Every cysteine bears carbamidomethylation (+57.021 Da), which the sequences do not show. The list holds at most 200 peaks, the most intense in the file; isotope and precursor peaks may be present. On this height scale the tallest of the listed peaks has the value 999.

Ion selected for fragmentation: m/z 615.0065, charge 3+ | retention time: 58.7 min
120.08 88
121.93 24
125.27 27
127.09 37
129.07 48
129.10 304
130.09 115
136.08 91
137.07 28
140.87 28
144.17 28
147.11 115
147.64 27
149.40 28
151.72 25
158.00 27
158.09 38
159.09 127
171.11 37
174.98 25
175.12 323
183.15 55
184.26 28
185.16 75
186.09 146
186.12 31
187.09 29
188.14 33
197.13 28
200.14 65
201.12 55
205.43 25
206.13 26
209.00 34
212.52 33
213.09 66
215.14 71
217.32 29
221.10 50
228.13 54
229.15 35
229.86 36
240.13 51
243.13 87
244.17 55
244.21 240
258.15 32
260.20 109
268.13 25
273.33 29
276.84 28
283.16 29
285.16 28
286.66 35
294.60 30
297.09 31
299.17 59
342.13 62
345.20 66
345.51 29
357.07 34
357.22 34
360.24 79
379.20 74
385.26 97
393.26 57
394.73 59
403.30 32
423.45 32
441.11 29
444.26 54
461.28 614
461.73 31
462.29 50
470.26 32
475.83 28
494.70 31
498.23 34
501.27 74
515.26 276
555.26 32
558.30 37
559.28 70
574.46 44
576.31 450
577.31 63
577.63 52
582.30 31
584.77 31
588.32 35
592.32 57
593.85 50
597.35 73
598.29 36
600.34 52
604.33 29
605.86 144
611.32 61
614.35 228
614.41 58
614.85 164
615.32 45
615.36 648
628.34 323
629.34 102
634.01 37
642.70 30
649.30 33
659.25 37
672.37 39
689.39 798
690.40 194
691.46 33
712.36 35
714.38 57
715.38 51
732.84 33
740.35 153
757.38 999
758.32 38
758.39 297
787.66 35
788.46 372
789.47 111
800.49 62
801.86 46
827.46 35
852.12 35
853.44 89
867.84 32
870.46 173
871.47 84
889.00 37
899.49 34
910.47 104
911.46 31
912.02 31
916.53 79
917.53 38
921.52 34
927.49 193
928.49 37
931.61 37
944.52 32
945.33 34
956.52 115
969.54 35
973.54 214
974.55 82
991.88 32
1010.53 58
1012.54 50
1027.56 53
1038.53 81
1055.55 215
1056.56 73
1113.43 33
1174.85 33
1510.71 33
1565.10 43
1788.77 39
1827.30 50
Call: (carb)-SREVLELGQVLDTGKR
Estimated confidence: secure
PTMs: carbamylation on the N-terminus
Calculated mass: 1841.9959 Da
Mass error: +0.9 ppm
Share of listed intensity explained: 56%
Bonds covered: 11 of 15
Protein: Protein canopy homolog 4 (CNPY4, Q8N129)
Position in protein: 58-73
Neutral mass: 1841.998 Da
Identified fragments: 158.09 -> y(1)-NH3 | 171.11 -> LG internal | 175.12 -> y(1) | 186.09 -> GQ internal | 186.12 -> GK internal | 200.14 -> QV-CO internal | 215.14 -> LE-CO internal | 228.13 -> QV internal | 243.13 -> LE internal | 285.16 -> GQV internal | 299.17 -> LGQ internal | 345.20 -> y(6)++ | 360.24 -> y(3) | 379.20 -> b(6)++ | 394.73 -> y(7)++ | 444.26 -> y(4)-NH3 | 461.28 -> y(4) | 462.29 -> y(4) M+1 | 498.23 -> b(4)-NH3 | 515.26 -> b(4) | 558.30 -> y(5)-H2O | 559.28 -> y(5)-NH3 | 576.31 -> y(5) | 577.31 -> y(5) M+1 | 600.34 -> a(5) | 611.32 -> b(5)-NH3 | 628.34 -> b(5) | 629.34 -> b(5) M+1 | 672.37 -> y(6)-NH3 | 689.39 -> y(6) | 690.40 -> y(6) M+1 | 740.35 -> b(6)-NH3 | 757.38 -> b(6) | 758.39 -> b(6) M+1 | 788.46 -> y(7) | 789.47 -> y(7) M+1 | 853.44 -> b(7)-NH3 | 870.46 -> b(7) | 871.47 -> b(7) M+1 | 899.49 -> y(8)-NH3 | 910.47 -> b(8)-NH3 | 916.53 -> y(8) | 917.53 -> y(8) M+1 | 927.49 -> b(8) | 928.49 -> b(8) M+1 | 956.52 -> y(9)-NH3 | 973.54 -> y(9) | 974.55 -> y(9) M+1 | 1027.56 -> a(9) | 1055.55 -> b(9) | 1056.56 -> b(9) M+1

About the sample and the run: Organism: Homo sapiens. Sample details: clinical group: histologically normal; time: fetal; material: ovary; extract: basic reversed-phase peptide fractionation; method: basic reversed-phase fractionation, LTQ Orbitrap Elite; fraction: 23. The protease used was trypsin. These are HCD spectra.